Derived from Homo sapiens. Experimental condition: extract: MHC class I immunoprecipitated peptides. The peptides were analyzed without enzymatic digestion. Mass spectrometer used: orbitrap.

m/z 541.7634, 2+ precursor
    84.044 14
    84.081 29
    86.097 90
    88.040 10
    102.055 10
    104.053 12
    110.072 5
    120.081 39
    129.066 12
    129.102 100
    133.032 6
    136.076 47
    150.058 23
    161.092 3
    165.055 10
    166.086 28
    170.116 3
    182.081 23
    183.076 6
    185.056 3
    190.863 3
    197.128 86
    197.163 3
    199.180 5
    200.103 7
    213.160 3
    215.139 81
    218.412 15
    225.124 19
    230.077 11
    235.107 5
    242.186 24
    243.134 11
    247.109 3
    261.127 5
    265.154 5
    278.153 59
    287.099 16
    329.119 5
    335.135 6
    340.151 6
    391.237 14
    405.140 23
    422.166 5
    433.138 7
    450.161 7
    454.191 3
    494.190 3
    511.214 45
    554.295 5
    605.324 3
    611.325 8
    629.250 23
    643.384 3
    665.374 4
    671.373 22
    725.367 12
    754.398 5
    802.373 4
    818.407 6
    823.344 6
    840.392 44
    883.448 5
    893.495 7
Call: EIDNGYLKM, 99%
Molecular formula: C47H75N11O16S; Matched intensity: 55%; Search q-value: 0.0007; Protein: Peroxisomal acyl-coenzyme A oxidase 1 (ACOX1, Q15067); Position in protein: 234-242; Protein's organism: Homo sapiens
Explained peaks:
84.044	imm(E-H2O)
84.081	imm(K-NH3)
86.097	imm(L/I)
88.040	imm(D)
102.055	a1
104.053	imm(M)
136.076	imm(Y)
150.058	y1
215.139	a2
225.124	b2-H2O
230.077	int(DN)
242.186	int(LK)
243.134	b2
261.127	y2-NH3
278.153	y2
287.099	int(DNG)
335.135	int(NGY)
340.151	b3-H2O
391.237	y3
450.161	int(DNGY)
454.191	b4-H2O
511.214	b5-H2O
554.295	y4
611.325	y5
725.367	y6
840.392	y7